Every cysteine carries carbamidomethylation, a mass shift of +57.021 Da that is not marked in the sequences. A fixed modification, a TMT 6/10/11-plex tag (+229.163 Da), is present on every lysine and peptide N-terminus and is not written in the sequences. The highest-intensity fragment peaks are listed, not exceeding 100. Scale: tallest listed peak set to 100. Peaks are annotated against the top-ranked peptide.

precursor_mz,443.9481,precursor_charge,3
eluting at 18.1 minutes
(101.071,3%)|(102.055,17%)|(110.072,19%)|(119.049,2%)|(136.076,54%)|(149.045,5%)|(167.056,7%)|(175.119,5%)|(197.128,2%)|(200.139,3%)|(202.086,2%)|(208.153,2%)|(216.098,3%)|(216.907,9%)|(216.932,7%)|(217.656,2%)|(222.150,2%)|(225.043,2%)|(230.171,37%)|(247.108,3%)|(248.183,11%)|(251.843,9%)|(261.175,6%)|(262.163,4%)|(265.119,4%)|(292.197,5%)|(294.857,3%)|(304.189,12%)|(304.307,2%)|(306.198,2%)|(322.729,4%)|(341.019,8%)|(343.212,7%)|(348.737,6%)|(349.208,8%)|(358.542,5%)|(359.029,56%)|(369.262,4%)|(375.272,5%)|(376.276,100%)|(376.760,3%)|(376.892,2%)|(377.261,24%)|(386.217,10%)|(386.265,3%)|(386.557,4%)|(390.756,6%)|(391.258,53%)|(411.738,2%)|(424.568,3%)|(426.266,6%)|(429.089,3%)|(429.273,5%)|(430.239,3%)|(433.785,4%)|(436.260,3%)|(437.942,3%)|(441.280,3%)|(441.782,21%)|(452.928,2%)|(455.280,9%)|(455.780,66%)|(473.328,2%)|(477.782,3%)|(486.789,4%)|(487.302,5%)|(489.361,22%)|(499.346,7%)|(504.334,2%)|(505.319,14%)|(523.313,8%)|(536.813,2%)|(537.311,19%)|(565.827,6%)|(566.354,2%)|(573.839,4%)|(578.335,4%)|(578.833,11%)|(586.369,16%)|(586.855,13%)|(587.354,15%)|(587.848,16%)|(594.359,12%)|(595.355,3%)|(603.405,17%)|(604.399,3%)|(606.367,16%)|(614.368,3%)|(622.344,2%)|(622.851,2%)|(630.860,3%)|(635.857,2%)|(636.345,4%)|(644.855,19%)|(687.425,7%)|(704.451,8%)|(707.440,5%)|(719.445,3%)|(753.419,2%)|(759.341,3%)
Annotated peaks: y1 +K 376.28 | y2 +E 505.32 | y3 +T 606.37 | y4 +L 719.45 | b2 2+ +RG 222.15 | b4 2+ +PA 306.20 | b7 2+ +LTE 477.78 | y2-H2O 487.30 | b2-NH3 426.27 | b3-NH3 523.31 | b3-NH3 2+ 262.16 | b4-NH3 594.36 | b5-NH3 707.44 | precursor-H2O 3+ 437.94 | imm(E) 102.06 | intact tag 230.17
Sequences that fit:
  RGPALTEK 99%
Modified residues: only the fixed ones; Calculated monoisotopic mass: 1328.8182 Da; Precursor error: +3.2 ppm; Intensity explained: 24%; Cleavages seen: 5 of 7; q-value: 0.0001

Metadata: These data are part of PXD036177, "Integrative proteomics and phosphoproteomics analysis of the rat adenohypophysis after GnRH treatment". The sample was prepared from Rattus norvegicus. The sample: material: adenohypophysis; multiplexed conditions: negative control and GnRH (gonadorelin) treated. Digestion enzyme: trypsin. MS2 spectra: HCD, acquired on Q Exactive HF.